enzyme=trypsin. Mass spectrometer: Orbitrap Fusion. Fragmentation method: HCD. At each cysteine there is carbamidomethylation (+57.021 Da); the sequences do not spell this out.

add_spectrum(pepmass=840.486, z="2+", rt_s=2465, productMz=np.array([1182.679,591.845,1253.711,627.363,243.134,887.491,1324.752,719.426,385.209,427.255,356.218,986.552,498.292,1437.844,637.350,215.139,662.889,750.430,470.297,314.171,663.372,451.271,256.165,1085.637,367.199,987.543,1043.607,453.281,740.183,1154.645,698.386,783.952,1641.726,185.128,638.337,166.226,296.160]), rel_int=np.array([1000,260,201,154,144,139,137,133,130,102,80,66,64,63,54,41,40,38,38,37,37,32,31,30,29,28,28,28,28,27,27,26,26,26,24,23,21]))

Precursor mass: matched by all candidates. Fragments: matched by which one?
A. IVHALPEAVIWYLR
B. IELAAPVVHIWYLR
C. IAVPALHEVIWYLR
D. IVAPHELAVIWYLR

Answer: B
Matched ions (b and y): 5 for A, 20 for B, 6 for C and 5 for D.

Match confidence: 0.99
Peak assignments: y9 at 1182.679; y9^2 at 591.845; y10 at 1253.711; y10^2 at 627.363; b2 at 243.134; y6 at 887.491; y11 at 1324.752; y12^2 at 719.426; int(ELAA) at 385.209; b4 at 427.255; b3 at 356.218; y7 at 986.552; b5 at 498.292; y12 at 1437.844; y4 at 637.350; a2 at 215.139; y11^2 at 662.889; y5 at 750.430; a5 at 470.297; int(ELA) at 314.171; y3 at 451.271; int(LAA) at 256.165; y8 at 1085.637; b10 at 1043.607; y13^2 at 783.952; int(LA) at 185.128; int(ELA-H2O) at 296.160